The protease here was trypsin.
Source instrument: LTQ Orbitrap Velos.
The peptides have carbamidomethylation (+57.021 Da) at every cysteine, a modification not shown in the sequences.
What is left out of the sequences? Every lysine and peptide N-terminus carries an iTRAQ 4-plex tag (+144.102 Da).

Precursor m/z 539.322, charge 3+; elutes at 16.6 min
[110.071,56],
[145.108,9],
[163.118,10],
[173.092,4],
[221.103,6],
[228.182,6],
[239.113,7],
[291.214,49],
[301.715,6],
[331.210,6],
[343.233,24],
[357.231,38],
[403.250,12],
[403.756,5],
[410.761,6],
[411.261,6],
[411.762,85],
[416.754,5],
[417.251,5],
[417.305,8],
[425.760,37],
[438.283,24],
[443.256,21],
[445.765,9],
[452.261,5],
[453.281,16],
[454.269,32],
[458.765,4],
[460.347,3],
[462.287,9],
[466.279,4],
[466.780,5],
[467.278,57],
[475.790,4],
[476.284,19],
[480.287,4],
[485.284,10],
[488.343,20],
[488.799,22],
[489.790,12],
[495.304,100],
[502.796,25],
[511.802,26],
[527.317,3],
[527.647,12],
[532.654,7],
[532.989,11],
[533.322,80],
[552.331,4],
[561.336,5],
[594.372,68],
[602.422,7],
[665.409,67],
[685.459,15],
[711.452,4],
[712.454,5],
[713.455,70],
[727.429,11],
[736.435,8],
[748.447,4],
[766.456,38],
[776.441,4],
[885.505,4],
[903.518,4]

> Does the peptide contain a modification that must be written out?
No, nothing to report.

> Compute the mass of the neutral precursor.
1614.944 Da, found by subtracting 1.00728 from the m/z and multiplying the difference by 3.

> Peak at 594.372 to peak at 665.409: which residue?
gap=71.037; residue=alanine (A); residue mass=71.037

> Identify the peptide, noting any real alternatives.
KAPQHTAVGFK, probability 0.99

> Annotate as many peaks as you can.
{"110.07": "H immonium", "145.11": "intact tag", "173.09": "TA internal", "221.10": "HT-H2O internal", "239.11": "HT internal", "291.21": "y1", "357.23": "b4++", "416.75": "b5-H2O++", "417.25": "b5-NH3++", "417.31": "b1", "425.76": "b5++", "438.28": "y2", "443.26": "y7-H2O++", "452.26": "y7++", "460.35": "a2", "467.28": "b6-H2O++", "476.28": "b6++", "488.34": "b2", "495.30": "y3", "502.80": "b7-H2O++", "511.80": "b7++", "533.32": "precursor-H2O+++", "552.33": "b8-H2O++", "561.34": "b8++", "594.37": "y4", "665.41": "y5", "685.46": "a4", "713.46": "b4", "748.45": "y6-H2O", "766.46": "y6", "885.51": "y7-H2O", "903.52": "y7"}

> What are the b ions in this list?
b1, b2, b4, b5, b6, b7 and b8.

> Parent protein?
26S proteasome non-ATPase regulatory subunit 3 (PSMD3, O43242), residues 315 to 325.

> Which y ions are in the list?
y1, y2, y3, y4, y5, y6 and y7.

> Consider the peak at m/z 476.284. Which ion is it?
The ion at m/z 476.284 is b6++, corresponding to the first 6 residues (KAPQHT), charge 2+.